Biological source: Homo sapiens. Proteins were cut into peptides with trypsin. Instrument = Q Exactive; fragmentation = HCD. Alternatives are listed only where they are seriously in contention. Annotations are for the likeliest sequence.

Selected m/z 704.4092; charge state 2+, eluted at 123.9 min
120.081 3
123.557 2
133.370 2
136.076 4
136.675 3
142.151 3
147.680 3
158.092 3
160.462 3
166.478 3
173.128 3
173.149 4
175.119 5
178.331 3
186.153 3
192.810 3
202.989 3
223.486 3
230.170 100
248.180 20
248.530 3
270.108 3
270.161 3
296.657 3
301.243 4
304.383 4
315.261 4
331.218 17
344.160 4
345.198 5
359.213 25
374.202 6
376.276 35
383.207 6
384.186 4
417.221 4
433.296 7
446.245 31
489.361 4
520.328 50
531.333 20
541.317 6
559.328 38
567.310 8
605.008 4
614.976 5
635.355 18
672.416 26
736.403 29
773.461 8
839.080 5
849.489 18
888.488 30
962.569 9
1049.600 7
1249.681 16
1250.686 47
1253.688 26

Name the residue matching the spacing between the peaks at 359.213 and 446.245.
The residue matching the gap of 87.032 is serine (S), residue mass 87.032.

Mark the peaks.
y_1 +K[+229.1629] = 376.28, y_2 +G = 433.30, y_3 +S = 520.33, y_4 +D = 635.36, y_5 +T = 736.40, y_6 +I = 849.49, y_7 +L = 962.57, y_8 +S = 1049.60, b_1 +[+229.1629]-E = 359.21, b_2 +S = 446.25, b_3 +L = 559.33, b_4 +I = 672.42, b_5 +T = 773.46, b_6 +D = 888.49, b_3-H2O = 541.32, a_1 = 331.22, a_3 = 531.33, cleaved tag = 230.17

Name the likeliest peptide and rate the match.
[+229.1629]-ESLITDSGK[+229.1629]
Confidence in the match: 99%

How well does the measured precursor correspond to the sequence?
Calculation gives m/z 704.4084, hence an error of +1.1 ppm.